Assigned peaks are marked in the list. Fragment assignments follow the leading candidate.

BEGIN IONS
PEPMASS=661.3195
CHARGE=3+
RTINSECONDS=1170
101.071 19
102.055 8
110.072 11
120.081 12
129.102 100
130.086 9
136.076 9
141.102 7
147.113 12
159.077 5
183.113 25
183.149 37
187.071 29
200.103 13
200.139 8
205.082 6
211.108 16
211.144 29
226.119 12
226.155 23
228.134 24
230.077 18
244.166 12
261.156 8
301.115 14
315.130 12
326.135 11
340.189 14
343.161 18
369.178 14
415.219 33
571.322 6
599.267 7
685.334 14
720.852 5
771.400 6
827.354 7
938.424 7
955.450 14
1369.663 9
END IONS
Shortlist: no peptide assigned
Measured neutral mass: 1980.937 Da

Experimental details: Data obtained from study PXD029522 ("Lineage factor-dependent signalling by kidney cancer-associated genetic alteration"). Taxonomy: Homo sapiens. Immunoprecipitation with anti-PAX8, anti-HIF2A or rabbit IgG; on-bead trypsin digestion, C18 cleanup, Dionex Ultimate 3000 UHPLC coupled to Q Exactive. Experimental condition: material: cells; health: clear cell renal cell carcinoma; treatment: anti-PAX8 pull-down. Protease for the digest: trypsin. Instrument used: Q Exactive. Fragmentation used: HCD.